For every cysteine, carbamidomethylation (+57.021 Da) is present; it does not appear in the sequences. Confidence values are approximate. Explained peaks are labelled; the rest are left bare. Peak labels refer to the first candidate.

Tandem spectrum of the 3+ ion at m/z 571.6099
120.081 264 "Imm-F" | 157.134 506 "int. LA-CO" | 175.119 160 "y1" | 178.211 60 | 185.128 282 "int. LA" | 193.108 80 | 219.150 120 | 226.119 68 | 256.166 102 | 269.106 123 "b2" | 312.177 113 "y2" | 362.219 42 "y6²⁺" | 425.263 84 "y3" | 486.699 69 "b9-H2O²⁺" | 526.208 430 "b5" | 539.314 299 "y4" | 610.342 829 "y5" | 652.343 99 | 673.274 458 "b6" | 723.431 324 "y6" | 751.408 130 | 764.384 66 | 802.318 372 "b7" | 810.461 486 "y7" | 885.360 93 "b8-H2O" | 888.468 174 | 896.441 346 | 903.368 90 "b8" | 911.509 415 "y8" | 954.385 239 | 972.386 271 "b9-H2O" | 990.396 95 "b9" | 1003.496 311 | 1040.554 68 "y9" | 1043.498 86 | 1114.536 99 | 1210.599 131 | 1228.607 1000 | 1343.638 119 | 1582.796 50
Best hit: HMGAEFETSLANIHR
ID confidence: 99%
Calculated monoisotopic mass: 1711.8100 Da; Error: -1.3 ppm; Intensity explained: 64%; Order not fixed by the main ion series: H1-M2, G3-E5

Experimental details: Species in the dataset: Spodoptera frugiperda and Trichoplusia ni. Proteolytic enzyme: trypsin. Charge deconvolution was applied to those fragments whose charge was readable.